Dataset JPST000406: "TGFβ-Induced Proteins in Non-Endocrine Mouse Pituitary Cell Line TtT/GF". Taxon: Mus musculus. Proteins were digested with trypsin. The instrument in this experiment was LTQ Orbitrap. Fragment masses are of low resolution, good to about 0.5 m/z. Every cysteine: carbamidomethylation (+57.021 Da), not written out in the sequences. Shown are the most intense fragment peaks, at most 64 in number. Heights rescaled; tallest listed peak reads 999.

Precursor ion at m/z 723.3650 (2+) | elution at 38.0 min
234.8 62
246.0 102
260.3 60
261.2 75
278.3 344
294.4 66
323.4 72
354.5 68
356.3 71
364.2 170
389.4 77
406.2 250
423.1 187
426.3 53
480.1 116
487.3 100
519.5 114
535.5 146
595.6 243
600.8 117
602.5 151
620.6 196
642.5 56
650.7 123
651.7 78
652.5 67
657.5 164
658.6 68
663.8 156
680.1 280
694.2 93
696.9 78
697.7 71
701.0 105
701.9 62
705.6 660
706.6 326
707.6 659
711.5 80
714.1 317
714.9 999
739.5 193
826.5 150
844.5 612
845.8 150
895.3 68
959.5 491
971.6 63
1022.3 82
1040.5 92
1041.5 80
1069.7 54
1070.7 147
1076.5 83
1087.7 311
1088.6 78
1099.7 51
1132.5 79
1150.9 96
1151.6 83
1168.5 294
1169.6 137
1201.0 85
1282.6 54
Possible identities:
1. MNLQDHSTLQPR[Label:13C(6)]: 99%
Mods: a heavy SILAC label on R12 | Elemental formula: C53[13C]6H98N20O20S | Matched intensity: 51% | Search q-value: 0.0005 | Measured neutral mass: 1444.715 Da
Marked peaks:
234.8 62 none
246.0 102 b2
260.3 60 y2-H2O
261.2 75 y2-NH3
278.3 344 y2
294.4 66 none
323.4 72 none
354.5 68 y6^2
356.3 71 none
364.2 170 none
389.4 77 y3-NH3
406.2 250 y3
423.1 187 y7^2
426.3 53 none
480.1 116 none
487.3 100 b4
519.5 114 y4
535.5 146 none
595.6 243 none
600.8 117 y10^2
602.5 151 b5 or y5-H2O
620.6 196 y5
642.5 56 none
650.7 123 none
651.7 78 none
652.5 67 none
657.5 164 none
658.6 68 none
663.8 156 none
680.1 280 none
694.2 93 none
696.9 78 none
697.7 71 none
701.0 105 none
701.9 62 none
705.6 660 none
706.6 326 none
707.6 659 y6
711.5 80 a6
714.1 317 precursor-H2O^2
714.9 999 none
739.5 193 b6
826.5 150 b7
844.5 612 y7
845.8 150 none
895.3 68 none
959.5 491 y8
971.6 63 none
1022.3 82 none
1040.5 92 b9
1041.5 80 none
1069.7 54 y9-H2O
1070.7 147 y9-NH3
1076.5 83 none
1087.7 311 y9
1088.6 78 y9+i
1099.7 51 none
1132.5 79 none
1150.9 96 none
1151.6 83 none
1168.5 294 b10
1169.6 137 b10+i
1201.0 85 y10
1282.6 54 none